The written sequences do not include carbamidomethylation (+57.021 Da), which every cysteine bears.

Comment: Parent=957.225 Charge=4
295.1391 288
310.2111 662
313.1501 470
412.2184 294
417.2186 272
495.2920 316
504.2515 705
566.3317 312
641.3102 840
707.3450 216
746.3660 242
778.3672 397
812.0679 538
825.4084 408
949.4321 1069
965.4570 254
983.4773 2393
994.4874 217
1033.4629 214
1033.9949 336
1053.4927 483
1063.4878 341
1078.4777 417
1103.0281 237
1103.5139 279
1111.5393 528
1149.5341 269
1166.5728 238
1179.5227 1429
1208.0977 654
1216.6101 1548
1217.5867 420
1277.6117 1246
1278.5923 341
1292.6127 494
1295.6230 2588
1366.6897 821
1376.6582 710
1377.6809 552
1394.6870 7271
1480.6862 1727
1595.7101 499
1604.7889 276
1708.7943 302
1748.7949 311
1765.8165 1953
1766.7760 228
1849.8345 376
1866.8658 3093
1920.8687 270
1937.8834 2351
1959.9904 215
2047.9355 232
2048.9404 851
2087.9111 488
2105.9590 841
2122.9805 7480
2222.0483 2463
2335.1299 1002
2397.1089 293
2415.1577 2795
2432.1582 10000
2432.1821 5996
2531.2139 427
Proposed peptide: ATESSIVHGTPSQVPLVGQATGLDSTITEGNHHSGANR (confident)
Modified residues: none; Formula: C159H257N51O59; Intensity explained: 71%; Bond coverage: 20 of 37; Species: Sordaria macrospora; Order not shown by the fragments: A1-H8, G9-T10, P11-Q13, G18-A20, S25-T26, G30-N31, G35-R38
Peak labels: 417.22: y4, 504.25: y5, 641.31: y6, 778.37: y7, 949.43: y9, 1078.48: y10, 1179.52: y11, 1292.61: y12, 1480.69: y14, 1595.71: y15, 1708.79: y16, 1765.82: y17, 1866.87: y18, 2122.98: y21, 2222.05: y22, 2335.13: y23, 2432.18: y24, 825.41: b8, 983.48: b10, 1295.62: b13, 1394.69: b14, 1748.79: y17-17, 1849.83: y18-17, 1920.87: y19-17, 2047.94: y20-18, 2048.94: y20-17, 2105.96: y21-17, 2415.16: y24-17, 965.46: b10-18, 1277.61: b13-18, 1278.59: b13-17, 1208.10: b25-18^2, 1366.69: a14, 295.14: internal-PSQ-18, 310.21: internal-VPL, 313.15: internal-PSQ, 412.22: internal-PSQV, 495.29: internal-PLVGQ, 566.33: internal-PLVGQA

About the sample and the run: The sample was sourced from Sordaria macrospora. Sample conditions: strain: R19027 (wild type); genotype: wild type; genome: PRJNA391581; material: mycelium; time: 7 days; medium: BMM liquid medium; method: trypsin digestion, pH 8. The proteins had been digested by trypsin.